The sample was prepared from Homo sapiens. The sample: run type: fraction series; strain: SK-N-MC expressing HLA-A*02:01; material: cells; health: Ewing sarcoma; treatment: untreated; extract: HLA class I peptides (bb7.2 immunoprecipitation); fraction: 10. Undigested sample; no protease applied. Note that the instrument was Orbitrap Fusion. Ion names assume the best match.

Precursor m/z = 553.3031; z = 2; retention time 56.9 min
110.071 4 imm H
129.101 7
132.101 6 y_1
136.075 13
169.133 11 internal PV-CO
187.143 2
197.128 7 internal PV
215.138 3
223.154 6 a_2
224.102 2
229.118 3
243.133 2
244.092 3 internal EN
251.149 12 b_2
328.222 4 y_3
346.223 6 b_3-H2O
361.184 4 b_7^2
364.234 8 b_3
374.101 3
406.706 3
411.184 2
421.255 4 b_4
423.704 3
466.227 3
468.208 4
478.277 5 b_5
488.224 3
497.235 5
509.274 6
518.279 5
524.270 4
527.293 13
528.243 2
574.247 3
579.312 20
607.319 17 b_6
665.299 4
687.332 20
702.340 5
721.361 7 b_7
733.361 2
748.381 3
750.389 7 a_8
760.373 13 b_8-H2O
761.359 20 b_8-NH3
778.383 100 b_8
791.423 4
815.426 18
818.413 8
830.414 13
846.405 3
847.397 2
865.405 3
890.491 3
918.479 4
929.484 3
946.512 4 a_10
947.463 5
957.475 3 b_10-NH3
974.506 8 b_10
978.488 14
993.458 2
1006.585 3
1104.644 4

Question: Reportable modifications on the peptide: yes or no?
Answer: Modifications to report: none.

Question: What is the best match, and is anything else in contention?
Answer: HLIGGENGPVL
Confidence in the match: 0.99

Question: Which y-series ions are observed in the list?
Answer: y1 and y3.

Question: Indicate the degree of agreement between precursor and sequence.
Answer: Error in ppm: -1.0 (calculated m/z 553.3037).